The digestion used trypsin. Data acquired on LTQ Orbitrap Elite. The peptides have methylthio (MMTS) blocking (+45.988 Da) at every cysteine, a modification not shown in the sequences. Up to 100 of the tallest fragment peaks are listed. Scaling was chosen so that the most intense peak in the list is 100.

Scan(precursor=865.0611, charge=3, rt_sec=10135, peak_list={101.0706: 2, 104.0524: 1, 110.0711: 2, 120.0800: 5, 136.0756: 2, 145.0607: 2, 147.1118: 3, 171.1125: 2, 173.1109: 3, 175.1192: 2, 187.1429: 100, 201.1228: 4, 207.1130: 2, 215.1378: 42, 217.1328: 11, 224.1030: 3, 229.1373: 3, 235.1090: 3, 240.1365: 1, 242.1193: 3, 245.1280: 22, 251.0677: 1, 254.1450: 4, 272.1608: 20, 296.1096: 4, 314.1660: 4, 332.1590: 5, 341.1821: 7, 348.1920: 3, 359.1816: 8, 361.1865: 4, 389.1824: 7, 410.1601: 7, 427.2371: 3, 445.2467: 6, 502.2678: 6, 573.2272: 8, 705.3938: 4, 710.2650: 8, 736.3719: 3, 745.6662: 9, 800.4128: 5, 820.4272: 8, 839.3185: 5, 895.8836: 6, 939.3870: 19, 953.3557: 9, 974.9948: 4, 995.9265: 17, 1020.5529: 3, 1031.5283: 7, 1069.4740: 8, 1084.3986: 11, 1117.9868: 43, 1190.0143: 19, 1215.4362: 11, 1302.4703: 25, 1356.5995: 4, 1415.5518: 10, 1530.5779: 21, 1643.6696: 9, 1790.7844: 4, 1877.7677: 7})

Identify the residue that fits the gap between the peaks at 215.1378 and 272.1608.
The residue matching the gap of 57.0230 is glycine (G), residue mass 57.0215.

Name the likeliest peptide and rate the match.
TLGSPFISFIDLSMMNEHYNCK (very strong)

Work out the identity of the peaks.
187.1429: a2
1117.9868: y18 2+
215.1378: b2
1302.4703: y10
245.1280: PF internal
1530.5779: y12
272.1608: b3
1190.0143: y20 2+
939.3870: y15 2+
995.9265: y16 2+
1215.4362: y9
217.1328: PF-CO internal
1084.3986: y8
1415.5518: y11
953.3557: y7
1643.6696: y13
710.2650: y5
1069.4740: y17 2+
341.1821: b4-H2O
389.1824: GSPF internal
1877.7677: y15
445.2467: SPFI internal
895.8836: y14 2+
120.0800: Imm-F
332.1590: SPF internal
839.3185: y6
254.1450: b3-H2O
705.3938: PFISFI internal
296.1096: y2
201.1228: IS internal
235.1090: SF internal
348.1920: FIS internal
147.1118: y1
145.0607: GS internal
171.1125: LG internal
136.0756: Imm-Y
207.1130: SF-CO internal
110.0711: Imm-H
104.0524: Imm-M

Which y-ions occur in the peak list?
y1, y2, y5, y6, y7, y8, y9, y10, y11, y12, y13, y14, y15, y16, y17, y18 and y20.

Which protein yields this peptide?
Zinc metalloproteinase (HPBE_LOCUS23422, A0A183GL53), residues 271 to 292 (not unique: other genes encoding it, 1).

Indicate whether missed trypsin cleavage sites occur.
No missed cleavages.

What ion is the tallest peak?
At m/z 187.1429: a2, corresponding to the first 2 residues (TL), charge 1+, minus CO.